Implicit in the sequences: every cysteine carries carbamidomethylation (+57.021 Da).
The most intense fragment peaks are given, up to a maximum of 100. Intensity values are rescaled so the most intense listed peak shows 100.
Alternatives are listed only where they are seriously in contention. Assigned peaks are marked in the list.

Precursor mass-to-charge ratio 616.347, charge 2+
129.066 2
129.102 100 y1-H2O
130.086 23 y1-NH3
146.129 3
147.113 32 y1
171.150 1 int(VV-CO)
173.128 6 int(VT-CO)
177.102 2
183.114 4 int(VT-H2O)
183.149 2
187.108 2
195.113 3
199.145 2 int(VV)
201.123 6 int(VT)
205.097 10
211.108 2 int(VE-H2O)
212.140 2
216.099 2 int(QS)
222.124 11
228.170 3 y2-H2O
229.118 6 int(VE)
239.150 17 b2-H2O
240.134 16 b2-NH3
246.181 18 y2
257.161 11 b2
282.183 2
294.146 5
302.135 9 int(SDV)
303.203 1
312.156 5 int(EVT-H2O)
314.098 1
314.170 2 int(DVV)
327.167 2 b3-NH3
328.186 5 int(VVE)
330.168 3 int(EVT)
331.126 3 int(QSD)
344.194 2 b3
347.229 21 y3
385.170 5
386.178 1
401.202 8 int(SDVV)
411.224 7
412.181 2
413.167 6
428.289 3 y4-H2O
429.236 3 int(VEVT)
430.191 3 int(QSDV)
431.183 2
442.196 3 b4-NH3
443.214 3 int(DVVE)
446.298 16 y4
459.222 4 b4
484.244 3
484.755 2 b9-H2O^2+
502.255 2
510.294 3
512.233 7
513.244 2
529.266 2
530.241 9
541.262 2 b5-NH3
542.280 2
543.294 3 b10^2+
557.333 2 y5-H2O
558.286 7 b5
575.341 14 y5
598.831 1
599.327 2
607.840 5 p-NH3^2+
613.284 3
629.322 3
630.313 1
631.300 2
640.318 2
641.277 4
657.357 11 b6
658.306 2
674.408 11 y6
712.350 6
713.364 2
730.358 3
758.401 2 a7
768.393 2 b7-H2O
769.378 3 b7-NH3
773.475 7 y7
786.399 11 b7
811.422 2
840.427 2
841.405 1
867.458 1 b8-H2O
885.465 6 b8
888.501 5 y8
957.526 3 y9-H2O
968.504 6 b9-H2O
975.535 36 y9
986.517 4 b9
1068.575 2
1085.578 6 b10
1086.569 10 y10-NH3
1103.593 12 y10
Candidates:
1. KQSDVVEVTVK (0.99)
Molecular formula: C53H94N14O19
Monoisotopic mass: 1230.6820 Da
Intensity explained: 79%
Backbone bonds with an ion: 10 of 10

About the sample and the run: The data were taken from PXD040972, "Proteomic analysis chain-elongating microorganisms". Experimental condition: organism: Clostridium kluyveri-dominated enrichment culture; material: cell pellet; medium: mineral medium. Protease for the digest: trypsin. Instrument: Q Exactive (fragmentation by HCD).